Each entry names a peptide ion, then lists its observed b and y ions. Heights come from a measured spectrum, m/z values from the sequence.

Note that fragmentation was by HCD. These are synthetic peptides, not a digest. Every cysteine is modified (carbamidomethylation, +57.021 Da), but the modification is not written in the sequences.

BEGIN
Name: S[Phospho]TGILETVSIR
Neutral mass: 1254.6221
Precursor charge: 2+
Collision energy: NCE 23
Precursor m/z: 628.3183
175.119(110) "y1",
269.053(60) "b2",
288.203(80) "y2",
326.075(70) "b3",
375.235(150) "y3",
409.243(50) "y7^2+",
439.159(300) "b4",
465.785(50) "y8^2+",
474.303(70) "y4",
552.243(80) "b5",
575.351(290) "y5",
704.394(430) "y6",
817.478(999) "y7",
930.562(140) "y8",
987.583(110) "y9"
END

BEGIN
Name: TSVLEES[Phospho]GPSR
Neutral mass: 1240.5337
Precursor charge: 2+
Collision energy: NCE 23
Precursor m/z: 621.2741
175.119(90) "y1",
189.087(220) "b2",
288.155(430) "b3",
359.204(50) "y3",
401.239(270) "b4",
416.225(140) "y4",
477.700(170) "y8^2+",
527.234(639) "y9^2+",
530.282(110) "b5",
570.750(140) "y10^2+",
583.224(200) "y5",
712.266(370) "y6",
841.309(609) "y7",
954.393(999) "y8",
1053.461(250) "y9"
END

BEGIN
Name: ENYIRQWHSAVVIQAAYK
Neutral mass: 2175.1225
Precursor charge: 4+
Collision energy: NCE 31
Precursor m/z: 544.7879
147.113(244) "y1",
310.176(280) "y2",
381.213(219) "y3",
452.250(707) "y4",
564.273(244) "b8^2+",
580.309(463) "y5",
607.789(280) "b9^2+",
643.307(621) "b10^2+",
692.841(999) "b11^2+",
742.376(414) "b12^2+",
792.461(24) "y7",
798.918(61) "b13^2+",
804.400(24) "b6",
990.479(24) "b7"
END

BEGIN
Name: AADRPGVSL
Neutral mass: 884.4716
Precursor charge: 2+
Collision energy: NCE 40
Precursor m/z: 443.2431
132.102(999) "y1",
143.081(240) "b2",
219.134(869) "y2",
258.108(70) "b3",
334.180(20) "b7^2+",
414.210(659) "b4",
472.277(130) "y5",
511.262(30) "b5",
568.284(819) "b6",
628.378(220) "y6",
667.352(410) "b7",
743.405(480) "y7",
754.384(150) "b8",
814.442(240) "y8"
END